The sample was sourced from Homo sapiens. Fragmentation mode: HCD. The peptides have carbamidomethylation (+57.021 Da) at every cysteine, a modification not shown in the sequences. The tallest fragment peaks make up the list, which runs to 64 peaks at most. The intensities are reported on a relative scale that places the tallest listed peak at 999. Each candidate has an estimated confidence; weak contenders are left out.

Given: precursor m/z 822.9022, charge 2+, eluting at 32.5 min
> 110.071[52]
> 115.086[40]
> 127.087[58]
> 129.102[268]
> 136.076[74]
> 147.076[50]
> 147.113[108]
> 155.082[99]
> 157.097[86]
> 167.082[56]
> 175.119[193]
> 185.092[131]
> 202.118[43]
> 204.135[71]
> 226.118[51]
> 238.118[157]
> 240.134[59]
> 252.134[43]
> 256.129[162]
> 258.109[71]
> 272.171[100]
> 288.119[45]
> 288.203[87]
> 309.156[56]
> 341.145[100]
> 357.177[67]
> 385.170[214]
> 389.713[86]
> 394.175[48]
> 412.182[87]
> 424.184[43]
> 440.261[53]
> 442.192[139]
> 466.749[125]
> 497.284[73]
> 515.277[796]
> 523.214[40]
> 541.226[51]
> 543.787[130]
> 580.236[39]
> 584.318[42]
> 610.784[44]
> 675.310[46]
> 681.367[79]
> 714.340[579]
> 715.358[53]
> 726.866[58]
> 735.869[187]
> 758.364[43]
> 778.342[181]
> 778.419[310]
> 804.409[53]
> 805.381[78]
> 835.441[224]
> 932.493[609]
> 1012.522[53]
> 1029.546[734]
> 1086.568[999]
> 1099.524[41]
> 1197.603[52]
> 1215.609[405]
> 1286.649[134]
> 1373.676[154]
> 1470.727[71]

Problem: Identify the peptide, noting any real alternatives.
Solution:
1. SSPSAEGPPGPPSGPAPR: 99%

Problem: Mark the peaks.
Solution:
- y1, 175.12
- y2, 272.17
- y4, 440.26
- y5, 497.28
- y6, 584.32
- y7, 681.37
- y8, 778.42
- y9, 835.44
- y10, 932.49
- y10 2+, 466.75
- y11, 1029.55
- y11 2+, 515.28
- y12, 1086.57
- y12 2+, 543.79
- y13, 1215.61
- y14, 1286.65
- y15, 1373.68
- y16, 1470.73
- y16 2+, 735.87
- y11-NH3, 1012.52
- y13-H2O, 1197.60
- y16-H2O 2+, 726.87
- b4-H2O, 341.15
- b5-H2O, 412.18
- b6-H2O, 541.23
- a2, 147.08
- int GP-CO, 127.09
- int GP, 155.08
- int SP-CO, 157.10
- int SP-H2O, 167.08
- int SP, 185.09
- int GPA, 226.12
- int PSA-H2O, 238.12
- int GPP, 252.13
- int PSA, 256.13
- int AEG, 258.11
- int SAE, 288.12
- int GPPG, 309.16
- int PSAE, 385.17
- int PSAEG, 442.19

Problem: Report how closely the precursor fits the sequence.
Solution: The m/z should be 822.9025 in theory, so the error is -0.3 ppm.

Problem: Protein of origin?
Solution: Target of Myb1 membrane trafficking protein (TOM1, O60784), residues 461 to 478.